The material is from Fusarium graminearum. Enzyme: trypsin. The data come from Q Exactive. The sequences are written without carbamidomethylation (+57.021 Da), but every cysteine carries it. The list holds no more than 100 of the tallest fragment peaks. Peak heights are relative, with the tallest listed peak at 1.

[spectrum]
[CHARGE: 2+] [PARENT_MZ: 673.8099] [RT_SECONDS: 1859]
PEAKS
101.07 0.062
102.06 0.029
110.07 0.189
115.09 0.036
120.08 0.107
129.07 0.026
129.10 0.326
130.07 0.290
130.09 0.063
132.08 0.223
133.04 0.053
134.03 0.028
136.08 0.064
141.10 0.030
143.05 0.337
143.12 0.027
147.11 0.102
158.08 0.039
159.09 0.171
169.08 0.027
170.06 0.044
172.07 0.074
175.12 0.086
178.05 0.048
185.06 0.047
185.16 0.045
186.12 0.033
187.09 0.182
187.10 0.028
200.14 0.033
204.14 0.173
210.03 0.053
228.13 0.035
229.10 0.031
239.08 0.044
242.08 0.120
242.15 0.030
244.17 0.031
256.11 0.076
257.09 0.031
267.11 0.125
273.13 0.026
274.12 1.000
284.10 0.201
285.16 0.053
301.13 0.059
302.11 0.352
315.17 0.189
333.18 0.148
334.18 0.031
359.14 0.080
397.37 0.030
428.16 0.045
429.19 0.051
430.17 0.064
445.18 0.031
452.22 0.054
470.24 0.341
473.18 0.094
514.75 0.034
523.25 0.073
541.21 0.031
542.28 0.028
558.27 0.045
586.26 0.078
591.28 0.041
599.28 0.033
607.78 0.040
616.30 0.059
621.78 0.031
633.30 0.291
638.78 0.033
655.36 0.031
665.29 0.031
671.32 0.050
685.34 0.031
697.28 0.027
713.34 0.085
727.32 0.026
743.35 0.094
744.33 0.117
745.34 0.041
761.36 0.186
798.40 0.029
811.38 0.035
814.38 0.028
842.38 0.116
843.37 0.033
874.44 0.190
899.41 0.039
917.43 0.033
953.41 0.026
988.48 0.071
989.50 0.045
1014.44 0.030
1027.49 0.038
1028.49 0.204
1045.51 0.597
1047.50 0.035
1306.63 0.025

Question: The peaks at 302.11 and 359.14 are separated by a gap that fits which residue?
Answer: The spacing of 57.03 matches glycine (G), whose residue mass is 57.02.

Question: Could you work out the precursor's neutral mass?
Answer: With 1.00728 as the proton mass, (m/z − 1.00728) × 2 = 1345.605 Da.

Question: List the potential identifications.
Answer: DWGNLQYHEGK
Assignment confidence: 99%

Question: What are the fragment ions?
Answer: a2 at 274.12; y9 at 1045.51; b2 at 302.11; y4 at 470.24; y1-H2O at 129.10; y5 at 633.30; y9-NH3 at 1028.49; b2-H2O at 284.10; y7 at 874.44; y3-H2O at 315.17; imm(H) at 110.07; y6 at 761.36; y2 at 204.14; imm(W) at 159.09; y3 at 333.18; int. HE at 267.11; y1 at 147.11; b4 at 473.18; y6-H2O at 743.35; b3 at 359.14; b5 at 586.26; int. GN at 172.07; y9 2+ at 523.25; y8 at 988.48; imm(Y) at 136.08; int. YHE at 430.17; y1-NH3 at 130.09; imm(Q) at 101.07; int. YH at 301.13; y10 2+ at 616.30; y4-H2O at 452.22; int. GNL at 285.16; a5 at 558.27; y10-NH3 2+ at 607.78; y9-H2O at 1027.49; int. NL at 228.13; y9-NH3 2+ at 514.75; y2-H2O at 186.12; int. NL-CO at 200.14; a4 at 445.18; int. LQ at 242.15; b8 at 1014.44; imm(E) at 102.06; int. LQYH at 542.28; int. YH-CO at 273.13